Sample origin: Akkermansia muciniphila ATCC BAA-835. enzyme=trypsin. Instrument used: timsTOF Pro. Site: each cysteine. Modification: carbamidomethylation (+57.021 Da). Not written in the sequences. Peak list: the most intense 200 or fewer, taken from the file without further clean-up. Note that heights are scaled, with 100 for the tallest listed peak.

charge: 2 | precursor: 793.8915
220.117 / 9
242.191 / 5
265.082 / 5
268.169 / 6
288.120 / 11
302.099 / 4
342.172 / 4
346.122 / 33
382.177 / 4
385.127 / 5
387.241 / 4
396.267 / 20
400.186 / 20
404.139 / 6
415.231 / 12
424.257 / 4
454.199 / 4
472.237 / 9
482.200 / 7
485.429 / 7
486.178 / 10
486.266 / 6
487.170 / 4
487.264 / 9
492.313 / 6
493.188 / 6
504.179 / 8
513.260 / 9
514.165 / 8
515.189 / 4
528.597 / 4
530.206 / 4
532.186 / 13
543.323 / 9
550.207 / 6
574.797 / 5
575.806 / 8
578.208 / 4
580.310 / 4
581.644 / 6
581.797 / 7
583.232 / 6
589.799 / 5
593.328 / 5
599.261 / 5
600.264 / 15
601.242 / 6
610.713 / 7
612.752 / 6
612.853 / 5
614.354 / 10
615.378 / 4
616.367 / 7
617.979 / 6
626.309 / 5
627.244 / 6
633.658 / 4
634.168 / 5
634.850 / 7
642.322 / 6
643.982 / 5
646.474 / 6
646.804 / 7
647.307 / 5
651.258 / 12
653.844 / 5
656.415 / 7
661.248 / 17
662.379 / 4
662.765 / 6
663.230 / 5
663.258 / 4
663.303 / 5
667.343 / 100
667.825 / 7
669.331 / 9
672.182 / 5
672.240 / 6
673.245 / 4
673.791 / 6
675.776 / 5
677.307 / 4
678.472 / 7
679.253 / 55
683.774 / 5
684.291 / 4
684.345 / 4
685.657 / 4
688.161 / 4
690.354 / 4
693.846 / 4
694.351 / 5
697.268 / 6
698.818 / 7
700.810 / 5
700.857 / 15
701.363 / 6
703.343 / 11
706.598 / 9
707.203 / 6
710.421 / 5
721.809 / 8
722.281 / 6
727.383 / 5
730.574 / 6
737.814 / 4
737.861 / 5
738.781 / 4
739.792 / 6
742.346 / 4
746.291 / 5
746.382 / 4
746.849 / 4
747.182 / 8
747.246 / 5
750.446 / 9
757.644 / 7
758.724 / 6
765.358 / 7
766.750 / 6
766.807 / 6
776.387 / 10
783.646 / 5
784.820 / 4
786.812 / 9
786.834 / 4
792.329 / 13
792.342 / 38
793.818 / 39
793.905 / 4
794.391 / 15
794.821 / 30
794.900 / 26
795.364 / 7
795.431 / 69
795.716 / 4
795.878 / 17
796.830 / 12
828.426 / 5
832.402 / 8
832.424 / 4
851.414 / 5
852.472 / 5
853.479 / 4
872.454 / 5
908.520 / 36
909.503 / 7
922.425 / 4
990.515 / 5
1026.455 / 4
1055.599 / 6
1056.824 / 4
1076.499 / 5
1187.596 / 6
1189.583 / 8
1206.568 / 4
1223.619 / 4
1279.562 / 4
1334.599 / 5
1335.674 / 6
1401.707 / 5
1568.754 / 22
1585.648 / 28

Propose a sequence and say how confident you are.
GETDEFLKPGIFAY
Confidence: confident

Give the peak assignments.
  667.34 y6
  679.25 b6
  908.52 y8
  346.12 internal ETD
  400.19 y3
  661.25 b6-H2O
  700.86 y12 2+
  532.19 b5
  415.23 internal PGIF
  651.26 a6
  288.12 b3
  703.34 b13 2+
  513.26 y4
  667.83 b12 2+
  1187.60 b11
  1055.60 y9
  486.27 internal PGIFA
  701.36 y12 2+ isotope
  694.35 b13-H2O 2+
  385.13 b4-H2O
  382.18 y3-H2O

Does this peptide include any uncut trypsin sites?
Missed cleavages: none.

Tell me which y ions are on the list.
y3, y4, y6, y8, y9 and y12.